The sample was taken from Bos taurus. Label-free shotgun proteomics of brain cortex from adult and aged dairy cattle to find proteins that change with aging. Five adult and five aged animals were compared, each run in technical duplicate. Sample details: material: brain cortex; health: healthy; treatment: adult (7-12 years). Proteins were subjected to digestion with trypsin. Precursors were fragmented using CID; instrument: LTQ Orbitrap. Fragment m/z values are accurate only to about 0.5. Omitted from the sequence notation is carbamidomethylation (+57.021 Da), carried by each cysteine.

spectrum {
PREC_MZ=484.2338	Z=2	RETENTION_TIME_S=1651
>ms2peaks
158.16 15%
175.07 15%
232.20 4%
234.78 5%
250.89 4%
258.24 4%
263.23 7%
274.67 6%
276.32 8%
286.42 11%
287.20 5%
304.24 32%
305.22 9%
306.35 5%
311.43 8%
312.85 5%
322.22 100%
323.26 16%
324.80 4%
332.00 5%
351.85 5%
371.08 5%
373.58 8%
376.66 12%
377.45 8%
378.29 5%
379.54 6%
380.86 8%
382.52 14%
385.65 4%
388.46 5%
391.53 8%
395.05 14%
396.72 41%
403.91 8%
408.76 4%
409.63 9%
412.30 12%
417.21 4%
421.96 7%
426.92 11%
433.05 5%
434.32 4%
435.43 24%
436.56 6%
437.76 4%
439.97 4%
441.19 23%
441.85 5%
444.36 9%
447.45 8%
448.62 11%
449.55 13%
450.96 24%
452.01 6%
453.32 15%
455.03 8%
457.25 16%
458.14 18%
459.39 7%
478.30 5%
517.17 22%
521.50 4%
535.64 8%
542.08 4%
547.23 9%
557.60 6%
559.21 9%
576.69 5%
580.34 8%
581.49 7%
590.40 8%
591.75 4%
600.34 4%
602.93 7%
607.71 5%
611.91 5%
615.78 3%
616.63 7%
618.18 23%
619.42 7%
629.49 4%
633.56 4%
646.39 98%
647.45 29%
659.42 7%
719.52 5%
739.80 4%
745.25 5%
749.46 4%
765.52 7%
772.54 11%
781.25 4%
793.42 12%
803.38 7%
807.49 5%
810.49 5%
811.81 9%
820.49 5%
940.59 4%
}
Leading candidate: SGSEREFR
Est. probability: 0.99
Runners-up: n/a
Elemental formula: C39H62N14O15
Calculated monoisotopic mass: 966.4519 Da
Error: +1.2 ppm
Share of listed intensity explained: 32%
Cleavages seen: 5 of 7
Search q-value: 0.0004
Precursor neutral mass: 966.453 Da
Matched peaks: y2 322.22; b6 646.39; y4 2+ or y2-H2O 304.24; b6 isotope 647.45; b5 517.17; y1 175.07; y1-NH3 158.16; b7 793.42; y6 2+ 412.30; b3 232.20